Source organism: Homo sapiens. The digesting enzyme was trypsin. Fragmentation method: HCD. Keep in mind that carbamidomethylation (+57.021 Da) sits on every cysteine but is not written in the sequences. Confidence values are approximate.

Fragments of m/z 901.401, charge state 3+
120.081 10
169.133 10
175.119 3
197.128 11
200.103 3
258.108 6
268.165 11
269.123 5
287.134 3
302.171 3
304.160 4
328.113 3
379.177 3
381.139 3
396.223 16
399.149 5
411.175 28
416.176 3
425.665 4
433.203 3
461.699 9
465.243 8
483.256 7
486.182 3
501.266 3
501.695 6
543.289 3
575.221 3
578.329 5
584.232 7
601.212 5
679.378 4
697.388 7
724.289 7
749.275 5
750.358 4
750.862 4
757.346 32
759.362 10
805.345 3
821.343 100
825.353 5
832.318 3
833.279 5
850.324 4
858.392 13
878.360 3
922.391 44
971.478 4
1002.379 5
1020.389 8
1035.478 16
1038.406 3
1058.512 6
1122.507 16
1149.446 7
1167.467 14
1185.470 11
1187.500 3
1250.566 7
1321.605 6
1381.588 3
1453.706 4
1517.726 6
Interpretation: QESASDMTSTFPVAQSLTPGSM[Oxidation]EER, high
PTMs: oxidation on M22
Formula: C110H176N30O45S2
Calculated monoisotopic mass: 2701.1847 Da
Explained intensity: 84%
Backbone bonds with an ion: 16 of 24
From protein: Spindle and centriole-associated protein 1 (SPICE1, Q8N0Z3)
Position in protein: 706-730
Species: Homo sapiens
Precursor neutral mass: 2701.181 Da
Ions assigned:
120.081 10 Imm-F
169.133 10 internal-PV-CO
175.119 3 y1
197.128 11 internal-PV
200.103 3 internal-AQ
258.108 6 b2
268.165 11 internal-PVA
269.123 5 n/a
287.134 3 y2-NH3
302.171 3 internal-SLT
304.160 4 y2
328.113 3 b3-NH3
379.177 3 y7-CH4SO(2+)
381.139 3 n/a
396.223 16 internal-PVAQ
399.149 5 b4-NH3
411.175 28 y7(2+)
416.176 3 b4
425.665 4 n/a
433.203 3 y3
461.699 9 y8(2+)
465.243 8 n/a
483.256 7 internal-PVAQS
486.182 3 b5-NH3
501.266 3 n/a
501.695 6 n/a
543.289 3 n/a
575.221 3 n/a
578.329 5 n/a
584.232 7 n/a
601.212 5 b6-NH3
679.378 4 n/a
697.388 7 n/a
724.289 7 y6
749.275 5 b7
750.358 4 y14-H2O(2+)
750.862 4 y14-H2O(2+) M+1
757.346 32 y7-CH4SO
759.362 10 y14(2+)
805.345 3 n/a
821.343 100 y7
825.353 5 n/a
832.318 3 b8-H2O
833.279 5 n/a
850.324 4 b8
858.392 13 y8-CH4SO
878.360 3 n/a
922.391 44 y8
971.478 4 y9-CH4SO
1002.379 5 n/a
1020.389 8 b10-H2O
1035.478 16 y9
1038.406 3 b10
1058.512 6 y10-CH4SO
1122.507 16 y10
1149.446 7 n/a
1167.467 14 b11-H2O
1185.470 11 b11
1187.500 3 n/a
1250.566 7 y11
1321.605 6 y12
1381.588 3 b13
1453.706 4 n/a
1517.726 6 y14